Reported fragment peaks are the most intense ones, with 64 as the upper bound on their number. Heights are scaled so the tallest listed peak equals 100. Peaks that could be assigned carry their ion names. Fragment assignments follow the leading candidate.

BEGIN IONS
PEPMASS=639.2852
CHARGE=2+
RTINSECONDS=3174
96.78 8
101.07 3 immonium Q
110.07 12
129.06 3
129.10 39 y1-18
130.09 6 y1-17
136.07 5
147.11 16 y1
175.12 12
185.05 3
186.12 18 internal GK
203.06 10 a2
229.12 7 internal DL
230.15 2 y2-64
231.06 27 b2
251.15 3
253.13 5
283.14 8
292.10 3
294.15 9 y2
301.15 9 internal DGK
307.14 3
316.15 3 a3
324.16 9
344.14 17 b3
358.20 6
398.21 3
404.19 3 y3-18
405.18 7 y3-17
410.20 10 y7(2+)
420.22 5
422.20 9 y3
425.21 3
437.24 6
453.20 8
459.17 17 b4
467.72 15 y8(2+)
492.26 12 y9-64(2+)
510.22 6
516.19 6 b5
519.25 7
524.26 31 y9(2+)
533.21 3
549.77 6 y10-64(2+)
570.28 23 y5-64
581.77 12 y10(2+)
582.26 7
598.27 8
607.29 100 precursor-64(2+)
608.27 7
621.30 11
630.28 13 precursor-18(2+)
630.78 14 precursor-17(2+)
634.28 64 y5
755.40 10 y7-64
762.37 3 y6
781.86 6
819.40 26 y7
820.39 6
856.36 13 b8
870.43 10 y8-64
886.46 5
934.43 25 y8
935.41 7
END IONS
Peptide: DDLDGKPDQM[+15.9949]K
Est. probability: 99%
Modified residues: oxidation on M10
Calculated mass: 1276.5605 Da
Error: -3.7 ppm
Bonds covered: 9 of 10
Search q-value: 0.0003
Observed mass: 1276.556 Da

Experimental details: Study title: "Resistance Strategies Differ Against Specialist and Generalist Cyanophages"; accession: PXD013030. Experimental condition: organism: Synechococcus; treatment: cyanophage infection. Digestion was done with trypsin. The fragmentation method was HCD, and the measurements were made on Q Exactive.